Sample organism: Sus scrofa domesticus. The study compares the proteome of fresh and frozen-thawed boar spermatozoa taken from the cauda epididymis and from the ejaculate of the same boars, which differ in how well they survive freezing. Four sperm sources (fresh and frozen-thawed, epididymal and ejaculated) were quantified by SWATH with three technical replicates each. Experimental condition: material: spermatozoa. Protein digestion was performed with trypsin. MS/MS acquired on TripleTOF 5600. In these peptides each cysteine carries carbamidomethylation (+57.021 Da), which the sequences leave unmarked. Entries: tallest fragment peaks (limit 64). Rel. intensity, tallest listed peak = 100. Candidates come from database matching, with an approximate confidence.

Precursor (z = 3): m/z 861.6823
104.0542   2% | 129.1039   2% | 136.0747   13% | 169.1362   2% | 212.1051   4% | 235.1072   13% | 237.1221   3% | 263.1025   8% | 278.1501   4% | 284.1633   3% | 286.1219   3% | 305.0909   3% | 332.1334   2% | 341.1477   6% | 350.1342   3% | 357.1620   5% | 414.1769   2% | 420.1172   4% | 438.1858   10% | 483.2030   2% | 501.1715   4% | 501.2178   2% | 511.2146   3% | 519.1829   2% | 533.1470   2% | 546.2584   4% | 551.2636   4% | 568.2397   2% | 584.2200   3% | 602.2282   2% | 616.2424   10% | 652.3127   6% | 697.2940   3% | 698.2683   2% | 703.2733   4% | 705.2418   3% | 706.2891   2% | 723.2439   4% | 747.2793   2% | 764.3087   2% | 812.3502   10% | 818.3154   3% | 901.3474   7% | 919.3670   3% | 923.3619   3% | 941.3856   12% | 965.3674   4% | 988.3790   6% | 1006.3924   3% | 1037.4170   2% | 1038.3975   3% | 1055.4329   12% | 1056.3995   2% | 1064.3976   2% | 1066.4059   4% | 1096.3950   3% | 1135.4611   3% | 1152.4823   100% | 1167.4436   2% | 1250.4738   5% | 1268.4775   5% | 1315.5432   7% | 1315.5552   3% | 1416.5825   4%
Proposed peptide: DFSPVCGSDMATYPNECTLCMK (high, 99%)
PTMs: only the fixed ones
Molecular formula: C106H163N27O38S5
Error: -0.2 ppm
Share of listed intensity explained: 74%
Backbone bonds with an ion: 16 of 21
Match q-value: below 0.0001
Order not fixed by the main ion series: D1-F2, P4-V5, G7-D9, M21-K22
Marked peaks:
1152.4823  y9
136.0747  immonium Y
235.1072  a2
1055.4329  y8
941.3856  y7
616.2424  internal PVCGSD
812.3502  y6
438.1858  y3
263.1025  b2
1315.5432  y10
341.1477  internal PNE
652.3127  y5
1250.4738  b12-H2O
1268.4775  b12
965.3674  b9
546.2584  b5
278.1501  y2
1416.5825  y11
501.1715  internal PNEC
551.2636  y4
420.1172  internal CGSD
1038.3975  y8-NH3
1096.3950  b10
923.3619  y7-H2O
1135.4611  y9-NH3
305.0909  internal CGS
350.1342  b3
568.2397  y9-NH3++
706.2891  b6
1167.4436  b11
104.0542  immonium M
1037.4170  y8-H2O
414.1769  internal PVCG